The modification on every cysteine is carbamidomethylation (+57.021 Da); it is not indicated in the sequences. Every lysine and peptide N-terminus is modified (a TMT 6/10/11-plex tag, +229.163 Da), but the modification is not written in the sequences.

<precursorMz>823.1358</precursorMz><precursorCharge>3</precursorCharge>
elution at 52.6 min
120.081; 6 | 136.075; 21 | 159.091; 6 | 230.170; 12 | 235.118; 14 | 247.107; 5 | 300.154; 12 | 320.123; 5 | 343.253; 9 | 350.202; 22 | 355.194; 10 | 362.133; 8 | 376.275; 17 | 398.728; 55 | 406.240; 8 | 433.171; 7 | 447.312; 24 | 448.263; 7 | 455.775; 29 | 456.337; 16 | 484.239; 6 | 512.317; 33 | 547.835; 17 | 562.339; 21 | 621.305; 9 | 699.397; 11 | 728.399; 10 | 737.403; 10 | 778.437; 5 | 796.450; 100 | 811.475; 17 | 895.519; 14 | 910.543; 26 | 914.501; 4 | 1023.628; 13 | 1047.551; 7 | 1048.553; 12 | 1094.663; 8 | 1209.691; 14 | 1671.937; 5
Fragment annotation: 376.275 (y1+ +K); 447.312 (y2+ +A); 562.339 (y3+ +D); 699.397 (y4+ +H); 350.202 (y4++); 796.450 (y5+ +P); 398.728 (y5++); 895.519 (y6+ +V); 448.263 (y6++); 343.253 (b1+ +I); 456.337 (b2+ +L); 811.475 (b5+ +PEE); 910.543 (b6+ +V); 1023.628 (b7+ +L); 1094.663 (b8+ +A); 1209.691 (b9+ +D); 1671.937 (b13+); 778.437 (y5-H2O+); 235.118 (internal PH); 300.154 (internal LAD); 136.075 (imm. Y); 230.170 (whole tag)
Interpretation: ILPEEVLADYTVVPHDAK [very high]
Precursor mass error: +3.2 ppm | Explained intensity: 70% | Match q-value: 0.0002 | Protein's organism: Oceanidesulfovibrio marinus | Observed mass: 2466.386 Da | Order not shown by the fragments: P3-E5, Y10-V12

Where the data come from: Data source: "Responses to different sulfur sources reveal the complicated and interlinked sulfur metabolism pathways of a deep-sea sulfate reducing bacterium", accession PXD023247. Derived from Oceanidesulfovibrio marinus. Sample conditions: run type: fraction series; strain: CS1; material: cells. enzyme=trypsin. MS/MS on Q Exactive Plus, fragmentation by HCD.